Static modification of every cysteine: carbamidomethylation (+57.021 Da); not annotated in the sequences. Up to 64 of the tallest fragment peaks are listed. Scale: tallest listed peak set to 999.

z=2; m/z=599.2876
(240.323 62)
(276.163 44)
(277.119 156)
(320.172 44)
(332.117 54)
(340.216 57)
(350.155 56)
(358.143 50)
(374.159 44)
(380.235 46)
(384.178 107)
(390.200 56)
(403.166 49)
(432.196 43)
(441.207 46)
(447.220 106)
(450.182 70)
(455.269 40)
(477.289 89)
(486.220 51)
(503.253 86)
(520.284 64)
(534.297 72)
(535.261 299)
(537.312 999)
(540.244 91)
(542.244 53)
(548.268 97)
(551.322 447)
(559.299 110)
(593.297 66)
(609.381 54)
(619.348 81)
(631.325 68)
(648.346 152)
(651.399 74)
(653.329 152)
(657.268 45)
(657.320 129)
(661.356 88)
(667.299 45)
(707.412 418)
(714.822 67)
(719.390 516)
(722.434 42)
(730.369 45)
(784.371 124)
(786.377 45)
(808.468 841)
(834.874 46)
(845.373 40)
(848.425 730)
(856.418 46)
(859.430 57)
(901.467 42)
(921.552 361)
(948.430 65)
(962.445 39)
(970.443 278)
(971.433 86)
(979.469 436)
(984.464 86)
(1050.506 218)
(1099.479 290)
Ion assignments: 535.261: y4, 648.346: y5, 719.390: y6, 848.425: y7, 979.469: y8, 1050.506: y9, 350.155: b3, 631.325: y5-NH3, 962.445: y8-NH3, 403.166: int. AMEA
Proposed sequence: FAMEALSCIR (high, 99%)
Calculated mass: 1196.5682 Da | Error: -6.3 ppm | Matched intensity: 27% | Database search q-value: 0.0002

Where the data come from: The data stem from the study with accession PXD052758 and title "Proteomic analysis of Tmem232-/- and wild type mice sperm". Taxon: Mus musculus. Recorded for this sample: material: sperm from caudal epididymis; time: 8 weeks old; multiplexed genotypes: Tmem232 knockout and wild type. Digestion protease: trypsin. The data come from timsTOF Pro. Note that fragments of known charge are reported as if singly charged.